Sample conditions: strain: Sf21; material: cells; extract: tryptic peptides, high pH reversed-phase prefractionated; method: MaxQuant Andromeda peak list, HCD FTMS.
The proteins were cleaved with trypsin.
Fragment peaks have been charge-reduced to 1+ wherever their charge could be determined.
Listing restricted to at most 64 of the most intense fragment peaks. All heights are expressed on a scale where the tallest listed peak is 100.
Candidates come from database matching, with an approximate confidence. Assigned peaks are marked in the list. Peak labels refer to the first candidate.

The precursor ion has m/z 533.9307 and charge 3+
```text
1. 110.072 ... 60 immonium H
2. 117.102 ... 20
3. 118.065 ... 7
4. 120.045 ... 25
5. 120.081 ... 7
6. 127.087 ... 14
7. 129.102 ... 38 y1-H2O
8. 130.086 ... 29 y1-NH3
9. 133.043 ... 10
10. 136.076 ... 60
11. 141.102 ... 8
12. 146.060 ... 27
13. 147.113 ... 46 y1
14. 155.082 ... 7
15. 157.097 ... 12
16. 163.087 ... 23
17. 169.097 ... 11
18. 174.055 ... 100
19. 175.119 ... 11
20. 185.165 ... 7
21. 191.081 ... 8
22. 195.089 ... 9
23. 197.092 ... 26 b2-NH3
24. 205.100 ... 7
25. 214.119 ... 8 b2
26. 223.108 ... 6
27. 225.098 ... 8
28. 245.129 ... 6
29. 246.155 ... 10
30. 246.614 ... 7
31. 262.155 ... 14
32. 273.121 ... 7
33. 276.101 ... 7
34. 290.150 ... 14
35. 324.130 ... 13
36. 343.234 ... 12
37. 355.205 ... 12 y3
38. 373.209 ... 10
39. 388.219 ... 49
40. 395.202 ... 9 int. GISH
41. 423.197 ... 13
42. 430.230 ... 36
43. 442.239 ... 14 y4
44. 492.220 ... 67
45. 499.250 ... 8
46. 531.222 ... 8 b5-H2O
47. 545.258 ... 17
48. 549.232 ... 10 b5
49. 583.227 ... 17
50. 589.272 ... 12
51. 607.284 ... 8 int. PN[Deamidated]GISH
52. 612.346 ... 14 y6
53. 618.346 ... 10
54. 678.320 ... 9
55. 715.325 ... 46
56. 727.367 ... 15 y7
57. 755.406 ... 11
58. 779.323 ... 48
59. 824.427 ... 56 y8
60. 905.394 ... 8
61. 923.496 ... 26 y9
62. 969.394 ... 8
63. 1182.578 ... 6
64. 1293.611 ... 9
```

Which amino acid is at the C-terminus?
K (lysine).

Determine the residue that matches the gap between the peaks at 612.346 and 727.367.
They sit 115.021 apart, and that matches asparagine (N) with deamidation (residue mass 115.027).

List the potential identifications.
VNSTM[Oxidation]QVPN[Deamidated]GISHAK
How sure: 0.99

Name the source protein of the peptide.
long-chain-fatty-acid--CoA ligase (SFRICE_003080, A0A2H1WBR3, Spodoptera frugiperda), residues 32 to 46; number of other genes with the same peptide: 1.

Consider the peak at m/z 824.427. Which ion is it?
m/z 824.427, ion y8, the last 8 residues (PNGISHAK), charge 1+.

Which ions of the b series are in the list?
b2 and b5.

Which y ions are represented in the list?
y1, y3, y4, y6, y7, y8 and y9.